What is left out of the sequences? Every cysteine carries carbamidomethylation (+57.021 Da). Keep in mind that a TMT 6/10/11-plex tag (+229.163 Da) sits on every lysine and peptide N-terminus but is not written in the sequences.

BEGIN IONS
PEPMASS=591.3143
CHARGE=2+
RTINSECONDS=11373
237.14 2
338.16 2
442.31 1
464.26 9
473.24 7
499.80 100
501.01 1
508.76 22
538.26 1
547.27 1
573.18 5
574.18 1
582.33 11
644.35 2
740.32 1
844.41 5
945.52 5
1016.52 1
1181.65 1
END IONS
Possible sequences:
- EADVSLTAF (very likely)
Chemical formula: C50[13C]4H85N10[15N]O18
Monoisotopic mass: 1180.6179 Da
Precursor mass error: -3.2 ppm
Intensity explained: 19%
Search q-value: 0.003
From protein: Complement C3 (C3, P01026)
Location: 1138-1146
Organism: Rattus norvegicus
Neutral mass: 1180.614 Da
Order not fixed by the main ion series: E1-V4, S5-L6
Matched peaks: {"y2": 237.14, "y3": 338.16, "b4": 644.35, "b6": 844.41, "b7": 945.52, "b7++": 473.24, "b8": 1016.52, "precursor-H2O++": 582.33}

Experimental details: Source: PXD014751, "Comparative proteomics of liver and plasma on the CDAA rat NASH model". Source species: Rattus norvegicus. Sample details: strain: Han Wistar (RjHan:WI); time: 12 weeks on diet; diet: CDAA and CSAA animals mixed in one TMT plex. Proteolytic enzyme: trypsin. The mass spectrometer used was Orbitrap Fusion Lumos, with CID as the fragmentation method. Fragments were measured at unit resolution, so match them within 0.5 m/z.